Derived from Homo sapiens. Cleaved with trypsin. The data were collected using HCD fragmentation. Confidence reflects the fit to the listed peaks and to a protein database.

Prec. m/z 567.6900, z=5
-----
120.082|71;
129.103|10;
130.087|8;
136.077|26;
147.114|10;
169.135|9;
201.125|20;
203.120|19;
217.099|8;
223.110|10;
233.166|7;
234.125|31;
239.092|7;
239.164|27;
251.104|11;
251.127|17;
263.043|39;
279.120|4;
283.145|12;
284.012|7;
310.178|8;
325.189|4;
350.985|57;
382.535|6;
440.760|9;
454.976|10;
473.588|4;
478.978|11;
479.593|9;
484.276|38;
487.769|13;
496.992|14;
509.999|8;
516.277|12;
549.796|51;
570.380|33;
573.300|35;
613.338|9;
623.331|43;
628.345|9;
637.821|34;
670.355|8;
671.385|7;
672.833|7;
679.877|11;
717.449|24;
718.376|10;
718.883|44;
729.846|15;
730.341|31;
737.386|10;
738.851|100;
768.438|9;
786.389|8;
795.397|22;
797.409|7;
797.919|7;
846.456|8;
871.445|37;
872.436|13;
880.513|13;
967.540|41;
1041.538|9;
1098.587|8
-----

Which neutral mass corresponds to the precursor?
2833.414 Da. Working: subtract the proton mass 1.00728 from the m/z, then multiply by 5.

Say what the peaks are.
m/z 738.851: b13++
m/z 120.082: immonium F
m/z 549.796: y9++
m/z 623.331: y10++
m/z 967.540: y8
m/z 484.276: y8++
m/z 573.300: b10++
m/z 637.821: b11++
m/z 570.380: y5
m/z 730.341: b13-NH3++
m/z 136.077: immonium Y
m/z 717.449: y6
m/z 795.397: b14++
m/z 729.846: b13-H2O++
m/z 880.513: y7
m/z 487.769: b8++
m/z 516.277: b9++
m/z 679.877: y11++
m/z 251.104: int(SY)
m/z 223.110: int(SY-CO)
m/z 129.103: y1-H2O
m/z 737.386: y12++
m/z 147.114: y1
m/z 169.135: a2
m/z 440.760: y7++
m/z 1098.587: y9
m/z 786.389: b14-H2O++
m/z 130.087: y1-NH3
m/z 382.535: b10+++
m/z 325.189: b3
m/z 279.120: int(FM)

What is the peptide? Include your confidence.
1. PVQHREVQGNESDLFMSYFPRGLK, 99%

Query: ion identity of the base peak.
That peak, m/z 738.851, is b13++: the first 13 residues (PVQHREVQGNESD), charge 2+.

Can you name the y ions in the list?
y1, y5, y6, y7, y8, y9, y10, y11 and y12.